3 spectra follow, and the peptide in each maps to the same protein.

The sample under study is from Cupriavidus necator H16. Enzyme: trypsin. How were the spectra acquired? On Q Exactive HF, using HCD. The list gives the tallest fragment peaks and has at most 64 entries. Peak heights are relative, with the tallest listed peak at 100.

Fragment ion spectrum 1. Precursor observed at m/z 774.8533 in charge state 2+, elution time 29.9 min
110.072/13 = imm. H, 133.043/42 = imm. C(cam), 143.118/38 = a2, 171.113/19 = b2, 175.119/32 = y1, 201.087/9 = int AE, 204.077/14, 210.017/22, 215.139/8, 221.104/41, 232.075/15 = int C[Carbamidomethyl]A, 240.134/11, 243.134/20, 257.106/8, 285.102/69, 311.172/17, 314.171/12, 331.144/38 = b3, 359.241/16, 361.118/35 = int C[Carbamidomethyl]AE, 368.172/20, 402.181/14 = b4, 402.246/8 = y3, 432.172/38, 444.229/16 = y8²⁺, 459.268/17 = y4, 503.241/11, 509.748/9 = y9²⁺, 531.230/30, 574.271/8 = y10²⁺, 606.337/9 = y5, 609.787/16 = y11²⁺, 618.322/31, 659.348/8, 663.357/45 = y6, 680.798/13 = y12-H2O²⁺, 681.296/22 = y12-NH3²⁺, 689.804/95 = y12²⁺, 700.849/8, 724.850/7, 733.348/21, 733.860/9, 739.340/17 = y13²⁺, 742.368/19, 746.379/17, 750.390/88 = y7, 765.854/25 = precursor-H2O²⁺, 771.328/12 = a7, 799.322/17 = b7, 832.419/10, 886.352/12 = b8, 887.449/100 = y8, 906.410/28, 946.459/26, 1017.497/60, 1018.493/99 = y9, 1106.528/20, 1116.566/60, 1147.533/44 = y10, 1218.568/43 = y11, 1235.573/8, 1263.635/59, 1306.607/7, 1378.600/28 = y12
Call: AVC[Carbamidomethyl]AEMHSGFGNLR
How sure: secure
Looks chimeric with: LEAESLC[Carbamidomethyl]SGAEVQR, charge 2, m/z 774.87; its peaks: b2 243.134, b3 314.171, y6 659.348, y7 746.379, y8 906.410, y10 1106.528, y11 1235.573, y12 1306.607

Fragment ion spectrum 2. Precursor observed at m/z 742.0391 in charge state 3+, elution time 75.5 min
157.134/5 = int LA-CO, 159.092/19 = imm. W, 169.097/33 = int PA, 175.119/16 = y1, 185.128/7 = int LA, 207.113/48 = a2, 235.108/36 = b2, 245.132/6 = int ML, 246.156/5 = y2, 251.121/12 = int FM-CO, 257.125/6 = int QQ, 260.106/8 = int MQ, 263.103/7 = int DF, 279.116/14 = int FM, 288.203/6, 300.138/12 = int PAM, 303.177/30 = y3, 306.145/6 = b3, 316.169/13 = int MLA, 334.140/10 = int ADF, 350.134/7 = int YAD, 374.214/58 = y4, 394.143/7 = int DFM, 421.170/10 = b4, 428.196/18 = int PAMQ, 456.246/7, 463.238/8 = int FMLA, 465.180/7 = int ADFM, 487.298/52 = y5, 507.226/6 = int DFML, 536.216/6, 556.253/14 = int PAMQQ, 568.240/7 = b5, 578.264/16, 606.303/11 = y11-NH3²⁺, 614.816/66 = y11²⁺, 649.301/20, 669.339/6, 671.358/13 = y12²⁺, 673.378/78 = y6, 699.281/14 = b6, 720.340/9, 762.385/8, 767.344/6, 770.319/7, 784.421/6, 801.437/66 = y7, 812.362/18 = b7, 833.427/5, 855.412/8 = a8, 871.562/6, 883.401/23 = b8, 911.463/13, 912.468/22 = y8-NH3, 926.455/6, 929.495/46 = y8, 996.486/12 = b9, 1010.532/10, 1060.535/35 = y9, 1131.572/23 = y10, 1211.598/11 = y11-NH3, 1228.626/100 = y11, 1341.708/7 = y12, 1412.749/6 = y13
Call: AYADFMLALPAMQQWIAGAR
How sure: secure

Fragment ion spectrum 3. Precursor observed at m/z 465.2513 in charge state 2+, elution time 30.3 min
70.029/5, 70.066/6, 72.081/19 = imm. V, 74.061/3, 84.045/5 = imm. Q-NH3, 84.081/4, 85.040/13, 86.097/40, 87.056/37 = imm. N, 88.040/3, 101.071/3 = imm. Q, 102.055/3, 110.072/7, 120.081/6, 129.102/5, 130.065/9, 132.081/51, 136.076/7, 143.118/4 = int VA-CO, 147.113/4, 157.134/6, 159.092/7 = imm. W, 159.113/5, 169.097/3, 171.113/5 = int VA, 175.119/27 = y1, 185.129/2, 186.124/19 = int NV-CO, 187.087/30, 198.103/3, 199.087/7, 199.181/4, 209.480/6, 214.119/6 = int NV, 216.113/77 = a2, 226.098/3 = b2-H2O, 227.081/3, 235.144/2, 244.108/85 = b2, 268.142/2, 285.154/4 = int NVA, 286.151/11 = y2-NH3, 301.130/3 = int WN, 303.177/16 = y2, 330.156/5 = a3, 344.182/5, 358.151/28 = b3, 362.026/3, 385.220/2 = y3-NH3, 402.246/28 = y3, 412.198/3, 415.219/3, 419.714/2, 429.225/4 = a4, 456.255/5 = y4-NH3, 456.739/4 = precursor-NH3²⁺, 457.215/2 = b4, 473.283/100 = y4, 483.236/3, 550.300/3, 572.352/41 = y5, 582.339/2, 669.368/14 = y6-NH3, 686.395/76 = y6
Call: GWNVAVQR
How sure: secure

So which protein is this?
Glutathione S-transferase (H16_A0252, Q0KF17).

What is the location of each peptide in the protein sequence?
AVCAEMHSGFGNLR (95-108), GWNVAVQR (123-130), AYADFMLALPAMQQWIAGAR (187-206).

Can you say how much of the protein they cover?
Coverage = 42/232 residues = 18%.